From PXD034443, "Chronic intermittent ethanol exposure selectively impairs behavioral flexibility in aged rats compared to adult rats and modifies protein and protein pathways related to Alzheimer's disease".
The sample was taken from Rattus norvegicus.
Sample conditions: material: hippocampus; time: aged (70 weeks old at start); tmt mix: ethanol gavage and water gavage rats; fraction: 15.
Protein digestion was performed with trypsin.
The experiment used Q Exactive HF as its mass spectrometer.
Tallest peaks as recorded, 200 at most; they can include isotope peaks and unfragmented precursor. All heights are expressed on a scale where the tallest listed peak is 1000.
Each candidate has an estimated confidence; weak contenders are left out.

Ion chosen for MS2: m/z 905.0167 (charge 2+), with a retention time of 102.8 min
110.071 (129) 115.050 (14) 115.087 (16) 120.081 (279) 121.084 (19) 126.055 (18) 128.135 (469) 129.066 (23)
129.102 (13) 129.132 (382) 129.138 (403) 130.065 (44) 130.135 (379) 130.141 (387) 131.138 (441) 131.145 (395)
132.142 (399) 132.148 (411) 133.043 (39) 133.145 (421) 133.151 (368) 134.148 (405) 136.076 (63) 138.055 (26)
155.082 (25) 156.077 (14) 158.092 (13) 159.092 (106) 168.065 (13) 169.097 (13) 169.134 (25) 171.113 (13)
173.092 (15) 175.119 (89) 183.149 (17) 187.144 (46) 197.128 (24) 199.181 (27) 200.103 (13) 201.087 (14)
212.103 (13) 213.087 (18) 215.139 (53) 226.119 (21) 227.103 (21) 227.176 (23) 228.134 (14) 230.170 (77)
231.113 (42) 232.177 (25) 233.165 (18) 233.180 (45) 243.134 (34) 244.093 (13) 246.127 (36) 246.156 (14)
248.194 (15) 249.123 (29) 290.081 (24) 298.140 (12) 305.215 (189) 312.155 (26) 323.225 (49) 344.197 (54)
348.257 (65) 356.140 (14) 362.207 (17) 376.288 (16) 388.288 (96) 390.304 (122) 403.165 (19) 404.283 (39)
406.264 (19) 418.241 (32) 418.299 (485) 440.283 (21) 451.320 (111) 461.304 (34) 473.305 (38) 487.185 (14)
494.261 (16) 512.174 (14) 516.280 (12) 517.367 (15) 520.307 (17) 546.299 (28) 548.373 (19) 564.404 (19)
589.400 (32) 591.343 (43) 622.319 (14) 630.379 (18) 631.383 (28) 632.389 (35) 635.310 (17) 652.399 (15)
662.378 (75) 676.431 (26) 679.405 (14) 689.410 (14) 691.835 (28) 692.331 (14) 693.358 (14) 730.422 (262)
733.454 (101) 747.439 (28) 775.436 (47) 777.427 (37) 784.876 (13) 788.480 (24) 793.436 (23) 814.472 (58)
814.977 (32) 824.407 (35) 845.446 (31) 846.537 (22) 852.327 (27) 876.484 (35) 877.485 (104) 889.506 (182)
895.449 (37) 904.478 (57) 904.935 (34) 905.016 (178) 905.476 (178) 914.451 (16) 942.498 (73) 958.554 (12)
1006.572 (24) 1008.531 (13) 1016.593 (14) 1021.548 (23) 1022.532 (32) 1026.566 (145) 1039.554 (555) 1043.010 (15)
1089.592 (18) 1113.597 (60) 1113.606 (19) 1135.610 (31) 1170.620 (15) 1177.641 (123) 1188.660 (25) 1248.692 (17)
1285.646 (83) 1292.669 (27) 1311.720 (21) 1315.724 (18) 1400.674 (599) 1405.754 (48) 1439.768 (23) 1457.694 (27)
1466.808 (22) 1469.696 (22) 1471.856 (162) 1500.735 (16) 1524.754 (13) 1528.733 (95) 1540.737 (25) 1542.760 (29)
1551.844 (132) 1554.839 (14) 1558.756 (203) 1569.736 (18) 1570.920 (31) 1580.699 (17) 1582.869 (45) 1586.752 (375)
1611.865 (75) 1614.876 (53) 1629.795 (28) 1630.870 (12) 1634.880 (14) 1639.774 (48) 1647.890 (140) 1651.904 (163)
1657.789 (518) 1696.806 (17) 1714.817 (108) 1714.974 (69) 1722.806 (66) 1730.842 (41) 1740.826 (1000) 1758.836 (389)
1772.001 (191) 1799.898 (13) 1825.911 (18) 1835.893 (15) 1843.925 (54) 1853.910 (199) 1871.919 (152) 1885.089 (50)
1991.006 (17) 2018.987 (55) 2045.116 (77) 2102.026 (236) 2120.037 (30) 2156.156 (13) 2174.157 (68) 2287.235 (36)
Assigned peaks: immonium F 120.081, immonium F M+1 121.084, tag reporter 128.135, tag reporter 129.132, tag reporter 129.138, tag reporter 130.135, tag reporter 130.141, tag reporter 131.138, tag reporter 131.145, tag reporter 132.142, tag reporter 132.148, tag reporter 133.145, tag reporter 133.151, tag reporter 134.148, y1-NH3 158.092, y1 175.119, whole tag 305.215, a1 376.288, b1 404.283, b2 517.367, b3 632.389, b4 689.410, b5 788.480, y6 793.436, precursor^2 905.016, b7 1016.593, y8 1021.548, b8-NH3 1113.606, y10 1177.641, y11 1292.669, y12 1405.754
First choice: (+304.21)-VLDGVVENFIMLR (90%)
PTMs: a TMTpro tag on the N-terminus
Molecular formula: C76[13C]7H138N18[15N]2O22S
Matched intensity: 35%
Backbone bonds with an ion: 7 of 12
Protein: Ankyrin repeat domain containing 50 (Ankrd50, F1LWB9)
Measured neutral mass: 1808.019 Da